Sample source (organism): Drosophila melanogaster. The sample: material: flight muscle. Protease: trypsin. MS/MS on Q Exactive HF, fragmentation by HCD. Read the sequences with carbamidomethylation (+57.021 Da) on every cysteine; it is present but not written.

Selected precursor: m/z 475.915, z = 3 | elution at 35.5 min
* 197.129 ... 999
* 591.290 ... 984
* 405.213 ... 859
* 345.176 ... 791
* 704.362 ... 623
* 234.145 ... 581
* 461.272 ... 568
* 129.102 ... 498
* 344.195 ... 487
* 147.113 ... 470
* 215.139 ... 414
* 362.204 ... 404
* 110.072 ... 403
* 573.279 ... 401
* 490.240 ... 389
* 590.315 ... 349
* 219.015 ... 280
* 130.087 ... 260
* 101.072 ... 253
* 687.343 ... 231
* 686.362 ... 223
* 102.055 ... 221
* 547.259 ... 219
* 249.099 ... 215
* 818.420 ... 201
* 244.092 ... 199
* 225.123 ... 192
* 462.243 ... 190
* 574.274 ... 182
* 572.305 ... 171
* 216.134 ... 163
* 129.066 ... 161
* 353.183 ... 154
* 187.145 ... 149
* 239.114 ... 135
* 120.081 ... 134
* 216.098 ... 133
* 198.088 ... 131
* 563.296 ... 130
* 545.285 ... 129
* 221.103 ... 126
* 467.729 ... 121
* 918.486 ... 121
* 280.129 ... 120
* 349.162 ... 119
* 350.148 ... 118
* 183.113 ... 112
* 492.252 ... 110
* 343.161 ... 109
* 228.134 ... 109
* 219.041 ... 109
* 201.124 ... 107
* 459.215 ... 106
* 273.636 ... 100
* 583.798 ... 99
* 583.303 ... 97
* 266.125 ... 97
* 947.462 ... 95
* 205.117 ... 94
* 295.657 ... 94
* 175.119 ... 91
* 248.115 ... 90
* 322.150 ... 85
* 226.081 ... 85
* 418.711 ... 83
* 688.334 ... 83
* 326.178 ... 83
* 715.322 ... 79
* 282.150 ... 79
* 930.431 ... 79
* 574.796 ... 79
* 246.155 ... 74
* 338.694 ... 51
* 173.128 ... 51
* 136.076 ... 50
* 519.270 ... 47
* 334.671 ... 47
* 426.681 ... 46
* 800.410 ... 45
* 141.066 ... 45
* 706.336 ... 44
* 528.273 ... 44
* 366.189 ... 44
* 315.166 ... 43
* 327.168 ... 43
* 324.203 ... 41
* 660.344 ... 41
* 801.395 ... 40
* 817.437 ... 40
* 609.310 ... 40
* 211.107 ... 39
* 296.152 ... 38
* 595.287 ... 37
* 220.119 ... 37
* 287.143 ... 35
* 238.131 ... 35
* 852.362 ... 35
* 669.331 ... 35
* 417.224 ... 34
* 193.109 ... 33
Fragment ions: 147.113 y1+ +K, 234.145 y2+ +S, 362.204 y3+ +Q, 461.272 y4+ +V, 590.315 y5+ +E, 295.657 y5++, 704.362 y6+ +N, 817.437 y7+ +L, 918.486 y8+ +T, 528.273 y9++ +H, 609.310 b5+, 418.711 b7++ +LN, 129.102 y1-H2O+, 130.087 y1-NH3+, 216.134 y2-H2O+, 344.195 y3-H2O+, 345.176 y3-NH3+, 572.305 y5-H2O+, 573.279 y5-NH3+, 287.143 y5-NH3++, 687.343 y6-NH3+, 800.410 y7-NH3+, 519.270 y9-H2O++, 583.303 y10-H2O++, 583.798 y10-NH3++, 225.123 b2-H2O+, 353.183 b3-H2O+, 490.240 b4-H2O+, 591.290 b5-H2O+, 296.152 b5-H2O++, 818.420 b7-H2O+, 947.462 b8-H2O+, 102.055 a1+, 215.139 a2+, 198.088 int QS-H2O, 216.098 int QS, 221.103 int HT-H2O, 226.081 int NE-H2O, 228.134 int LN, 238.131 int QH-CO, 239.114 int HT, 244.092 int NE, 266.125 int QH, 315.166 int VQS, 343.161 int NEV, 101.072 Q immonium, 110.072 H immonium
Proposed peptide: Q(deam)LQHTLNEVQSK (0.85); else QLQ(deam)HTLNEVQSK (0.10)
Mods: deamidation on Q1
Molecular formula: C60H100N18O22
Calculated monoisotopic mass: 1424.7260 Da
Intensity explained: 63%
Bonds covered: 9 of 11
Precursor neutral mass: 1424.723 Da
Order taken from the database: Q1-Q3